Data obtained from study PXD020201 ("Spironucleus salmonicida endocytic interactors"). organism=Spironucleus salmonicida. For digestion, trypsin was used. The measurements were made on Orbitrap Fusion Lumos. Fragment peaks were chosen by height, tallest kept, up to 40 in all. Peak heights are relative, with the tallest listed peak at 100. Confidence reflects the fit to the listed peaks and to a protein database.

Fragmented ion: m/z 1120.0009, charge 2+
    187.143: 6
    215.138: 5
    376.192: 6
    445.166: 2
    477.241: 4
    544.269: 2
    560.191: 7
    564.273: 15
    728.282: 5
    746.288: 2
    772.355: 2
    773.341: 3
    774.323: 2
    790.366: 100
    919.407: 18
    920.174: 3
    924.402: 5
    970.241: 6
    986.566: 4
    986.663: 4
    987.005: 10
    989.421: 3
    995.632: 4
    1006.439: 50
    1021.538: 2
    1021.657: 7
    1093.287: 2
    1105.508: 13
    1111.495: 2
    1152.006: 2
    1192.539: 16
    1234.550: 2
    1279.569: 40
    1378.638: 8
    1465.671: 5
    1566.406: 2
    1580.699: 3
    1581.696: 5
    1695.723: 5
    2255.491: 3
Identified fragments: 376.192 y3+, 477.241 y4+, 564.273 y5+, 790.366 y7+, 919.407 y8+, 1006.439 y9+, 1105.508 y10+, 1192.539 y11+, 1279.569 y12+, 1378.638 y13+, 1465.671 y14+, 1580.699 y15+, 1695.723 y16+, 215.138 b2+, 544.269 b5+, 774.323 b7+, 772.355 y7-H2O+, 773.341 y7-NH3+, 989.421 y9-NH3+, 187.143 a2+, 445.166 int(SNQD), 1581.696 y15+ 13C
Best hit: TISNQDDSVSSVSEPESTNSR
Confidence in the match: almost certain, 99%
Competing matches: none found
Mods: none
Theoretical neutral mass: 2237.9884 Da
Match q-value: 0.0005